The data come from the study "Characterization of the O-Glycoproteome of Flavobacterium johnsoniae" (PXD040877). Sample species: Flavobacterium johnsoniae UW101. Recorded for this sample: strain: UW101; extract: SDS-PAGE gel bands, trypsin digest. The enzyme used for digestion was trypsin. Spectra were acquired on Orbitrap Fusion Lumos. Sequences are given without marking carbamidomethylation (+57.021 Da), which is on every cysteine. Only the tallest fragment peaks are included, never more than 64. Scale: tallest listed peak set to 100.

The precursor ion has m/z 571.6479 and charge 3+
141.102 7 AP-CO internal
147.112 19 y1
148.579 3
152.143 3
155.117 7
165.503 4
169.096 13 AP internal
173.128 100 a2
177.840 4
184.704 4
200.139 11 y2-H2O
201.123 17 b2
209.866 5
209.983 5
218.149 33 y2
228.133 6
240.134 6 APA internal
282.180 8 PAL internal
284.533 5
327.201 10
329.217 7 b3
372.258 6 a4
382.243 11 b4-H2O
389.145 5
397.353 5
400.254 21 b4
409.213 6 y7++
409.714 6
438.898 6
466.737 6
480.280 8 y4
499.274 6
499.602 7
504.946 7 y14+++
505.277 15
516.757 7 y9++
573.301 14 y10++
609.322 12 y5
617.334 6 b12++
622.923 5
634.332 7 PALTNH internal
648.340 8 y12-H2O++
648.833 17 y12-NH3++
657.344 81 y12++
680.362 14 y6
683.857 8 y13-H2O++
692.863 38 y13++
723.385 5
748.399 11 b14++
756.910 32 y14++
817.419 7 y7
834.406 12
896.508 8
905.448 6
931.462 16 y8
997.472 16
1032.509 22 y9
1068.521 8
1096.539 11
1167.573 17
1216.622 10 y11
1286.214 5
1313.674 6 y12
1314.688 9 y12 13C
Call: TVKAPALTNHAEYVAK, very high, 99%
Mods: none
Molecular formula: C77H125N21O23
Monoisotopic mass: 1711.9257 Da
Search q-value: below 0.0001
Taxon: Flavobacterium johnsoniae
Precursor neutral mass: 1711.922 Da
Residues the ladder does not order: T1-V2, Y13-V14